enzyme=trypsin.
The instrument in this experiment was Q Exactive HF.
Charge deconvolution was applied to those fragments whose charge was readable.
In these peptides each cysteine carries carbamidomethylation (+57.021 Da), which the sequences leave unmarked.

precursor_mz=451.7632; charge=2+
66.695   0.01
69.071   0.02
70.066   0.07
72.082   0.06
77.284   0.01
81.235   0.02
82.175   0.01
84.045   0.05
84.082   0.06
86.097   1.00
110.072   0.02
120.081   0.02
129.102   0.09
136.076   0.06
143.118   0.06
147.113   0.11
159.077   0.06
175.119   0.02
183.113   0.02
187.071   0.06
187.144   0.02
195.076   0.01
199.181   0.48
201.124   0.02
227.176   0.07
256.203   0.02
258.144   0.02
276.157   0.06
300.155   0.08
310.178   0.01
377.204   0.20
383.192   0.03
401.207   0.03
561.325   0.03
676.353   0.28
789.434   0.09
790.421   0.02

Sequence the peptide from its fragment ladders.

Given a precursor m/z of 451.7632 and a charge of 2+, the neutral mass equals 901.512 Da.

The y series goes from the C-terminus, and its starting value is water plus a proton (19.018):
y1 147.113: +128.095 = K
y2 276.157: +129.044 = E
y3 377.204: +101.047 = T
y5 561.325: +184.121 = tentatively A + L/I, order unknown
y6 676.353: +115.028 = D
y7 789.434: +113.081 = L/I
Final y -> MH+: 113.09 = L/I

So far the sequence reads LLD{184.121}TEK, with masses in place of the unread parts. Read L as L or I.

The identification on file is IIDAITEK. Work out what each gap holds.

184.121 Da is AI, whose residues add up to 184.121.
Total: 901.512 Da calculated, 901.512 Da from the precursor.

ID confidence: 98%
Peak annotations:
* 147.113 = y1
* 276.157 = y2
* 377.204 = y3
* 561.325 = y5
* 676.353 = y6
* 789.434 = y7
* 227.176 = b2
* 129.102 = y1-H2O
* 258.144 = y2-H2O
* 199.181 = a2
* 159.077 = DA-CO internal
* 187.071 = DA internal
* 300.155 = IDA internal
* 401.207 = DAIT internal
* 84.045 = imm E-H2O
* 84.082 = imm K-NH3
* 86.097 = imm L/I